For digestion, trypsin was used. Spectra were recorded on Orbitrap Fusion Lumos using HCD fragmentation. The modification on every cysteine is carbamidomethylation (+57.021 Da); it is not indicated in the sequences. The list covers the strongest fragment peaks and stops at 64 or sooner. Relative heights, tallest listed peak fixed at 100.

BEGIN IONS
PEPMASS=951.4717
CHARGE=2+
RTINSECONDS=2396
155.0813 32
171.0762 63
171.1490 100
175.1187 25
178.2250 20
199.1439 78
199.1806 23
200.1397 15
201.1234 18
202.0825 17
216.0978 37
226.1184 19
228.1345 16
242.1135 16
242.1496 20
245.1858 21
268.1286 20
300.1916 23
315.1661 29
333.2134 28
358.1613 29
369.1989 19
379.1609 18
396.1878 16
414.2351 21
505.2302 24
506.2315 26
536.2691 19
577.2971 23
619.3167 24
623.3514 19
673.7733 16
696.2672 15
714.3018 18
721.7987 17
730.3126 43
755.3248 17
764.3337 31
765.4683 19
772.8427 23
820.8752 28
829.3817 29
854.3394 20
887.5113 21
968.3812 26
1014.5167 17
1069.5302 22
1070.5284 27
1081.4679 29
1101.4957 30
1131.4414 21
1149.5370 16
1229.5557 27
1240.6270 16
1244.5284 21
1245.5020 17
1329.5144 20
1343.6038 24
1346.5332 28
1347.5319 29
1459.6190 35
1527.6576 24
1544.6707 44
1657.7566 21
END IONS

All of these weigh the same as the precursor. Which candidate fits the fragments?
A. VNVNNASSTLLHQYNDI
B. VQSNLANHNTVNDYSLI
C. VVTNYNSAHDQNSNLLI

C.

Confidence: almost certain
Ions assigned: 171.15 = a2; 199.14 = b2; 1544.67 = b14; 764.33 = b14-NH3++; 1101.50 = b10; 315.17 = int(VTN); 829.38 = b15++; 820.88 = b15-NH3++; 1229.56 = b11; 1343.60 = b12; 1527.66 = b14-NH3; 577.30 = b5; 772.84 = b14++; 300.19 = b3; 245.19 = y2; 414.24 = b4; 1657.76 = b15; 379.16 = int(TNY)